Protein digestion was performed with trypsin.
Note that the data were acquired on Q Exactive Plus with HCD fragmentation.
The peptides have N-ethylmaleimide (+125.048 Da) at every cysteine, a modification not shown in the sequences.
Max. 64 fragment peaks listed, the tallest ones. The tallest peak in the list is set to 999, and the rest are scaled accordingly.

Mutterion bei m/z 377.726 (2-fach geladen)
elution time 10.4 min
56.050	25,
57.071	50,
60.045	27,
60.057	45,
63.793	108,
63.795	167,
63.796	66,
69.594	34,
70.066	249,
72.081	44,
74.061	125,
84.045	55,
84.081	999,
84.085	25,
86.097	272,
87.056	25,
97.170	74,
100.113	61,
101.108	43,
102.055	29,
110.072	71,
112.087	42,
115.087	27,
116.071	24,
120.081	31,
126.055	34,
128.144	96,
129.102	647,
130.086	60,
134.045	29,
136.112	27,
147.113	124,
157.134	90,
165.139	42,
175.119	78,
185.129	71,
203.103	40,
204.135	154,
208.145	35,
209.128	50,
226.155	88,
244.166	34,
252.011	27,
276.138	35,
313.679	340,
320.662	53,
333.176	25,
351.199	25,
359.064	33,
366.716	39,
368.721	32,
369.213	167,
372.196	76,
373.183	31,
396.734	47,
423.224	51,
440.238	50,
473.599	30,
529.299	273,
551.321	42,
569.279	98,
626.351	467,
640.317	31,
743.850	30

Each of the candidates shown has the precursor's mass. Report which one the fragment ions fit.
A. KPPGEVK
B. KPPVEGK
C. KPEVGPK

KPPVEGK, option B. Matched b and y ions: 5 for A, 8 for B and 6 for C.

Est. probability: 98%
Peak assignments: 147.113 y1, 204.135 y2, 333.176 y3, 529.299 y5, 626.351 y6, 313.679 y6 2+, 226.155 b2, 551.321 b5, 129.102 y1-H2O, 130.086 y1-NH3, 208.145 b2-H2O, 209.128 b2-NH3, 101.108 a1, 368.721 precursor-H2O 2+, 369.213 precursor-NH3 2+, 423.224 internal-PPVE, 70.066 P immonium, 72.081 V immonium, 84.045 E-H2O immonium, 84.081 K-NH3 immonium, 102.055 E immonium